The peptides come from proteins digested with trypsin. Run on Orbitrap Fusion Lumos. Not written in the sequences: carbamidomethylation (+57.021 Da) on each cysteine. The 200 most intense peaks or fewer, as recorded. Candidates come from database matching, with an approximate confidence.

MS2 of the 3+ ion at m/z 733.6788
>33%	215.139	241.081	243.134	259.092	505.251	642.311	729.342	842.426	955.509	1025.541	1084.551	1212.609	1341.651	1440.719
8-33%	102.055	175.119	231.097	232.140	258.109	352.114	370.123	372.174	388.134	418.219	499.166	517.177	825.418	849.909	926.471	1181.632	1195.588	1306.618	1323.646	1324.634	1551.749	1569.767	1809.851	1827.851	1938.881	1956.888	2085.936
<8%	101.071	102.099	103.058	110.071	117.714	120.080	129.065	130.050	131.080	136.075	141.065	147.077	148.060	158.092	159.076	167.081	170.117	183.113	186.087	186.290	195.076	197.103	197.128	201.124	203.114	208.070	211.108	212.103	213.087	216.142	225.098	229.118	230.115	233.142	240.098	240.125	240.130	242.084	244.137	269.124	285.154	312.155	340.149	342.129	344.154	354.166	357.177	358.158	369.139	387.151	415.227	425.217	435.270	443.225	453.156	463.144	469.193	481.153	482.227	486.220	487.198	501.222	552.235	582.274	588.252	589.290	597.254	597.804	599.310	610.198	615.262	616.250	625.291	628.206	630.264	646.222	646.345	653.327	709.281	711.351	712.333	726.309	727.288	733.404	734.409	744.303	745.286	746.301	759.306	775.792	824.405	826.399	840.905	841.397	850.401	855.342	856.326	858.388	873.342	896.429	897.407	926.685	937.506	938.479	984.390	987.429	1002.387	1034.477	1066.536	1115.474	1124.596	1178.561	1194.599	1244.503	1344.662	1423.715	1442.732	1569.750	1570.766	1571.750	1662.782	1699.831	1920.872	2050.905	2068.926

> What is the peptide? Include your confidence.
IEEEEEVEQELLSHSWGR (prob. 99%)

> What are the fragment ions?
y1 = 175.12, y2 = 232.14, y3 = 418.22, y4 = 505.25, y5 = 642.31, y6 = 729.34, y7 = 842.43, y8 = 955.51, y9 = 1084.55, y10 = 1212.61, y11 = 1341.65, y12 = 1440.72, y13 = 1569.77, y14^2+ = 849.91, y15 = 1827.85, y16 = 1956.89, y17 = 2085.94, b2 = 243.13, b3 = 372.17, b4 = 501.22, b5 = 630.26, b6 = 759.31, b9 = 1115.47, y1-NH3 = 158.09, y8-H2O = 937.51, y8-NH3 = 938.48, y9-H2O = 1066.54, y10-H2O = 1194.60, y10-NH3 = 1195.59, y10-H2O^2+ = 597.80, y11-H2O = 1323.65, y11-NH3 = 1324.63, y13-H2O = 1551.75, y14-H2O^2+ = 840.91, y14-NH3^2+ = 841.40, y15-H2O = 1809.85, y16-H2O = 1938.88, b3-H2O = 354.17, a2 = 215.14, internal-LS-H2O = 183.11, internal-SH-CO = 197.10, internal-LS = 201.12, internal-EV-H2O = 211.11, internal-SH = 225.10, internal-EV = 229.12, internal-EQ-CO = 230.12, internal-EE-CO = 231.10, internal-EQ-H2O = 240.10, internal-EE-H2O = 241.08, internal-EQ = 258.11, internal-EE = 259.09, internal-EEV-H2O = 340.15, internal-VEQ = 357.18, internal-EEV = 358.16, internal-EQE-H2O = 369.14, internal-EEE-H2O = 370.12, internal-EQE = 387.15, internal-EEE = 388.13, internal-LSHS = 425.22, internal-EVEQ = 486.22, internal-EEEE = 517.18, imm(Q) = 101.07, imm(E) = 102.06, imm(H) = 110.07, imm(E) M+1 = 103.06, a2 M+1 = 216.14, y2 M+1 = 233.14, internal-EE-H2O M+1 = 242.08, b2 M+1 = 244.14, y13 M+1 = 1570.77

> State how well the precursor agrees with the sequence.
Computed m/z 733.6782, giving +0.8 ppm error.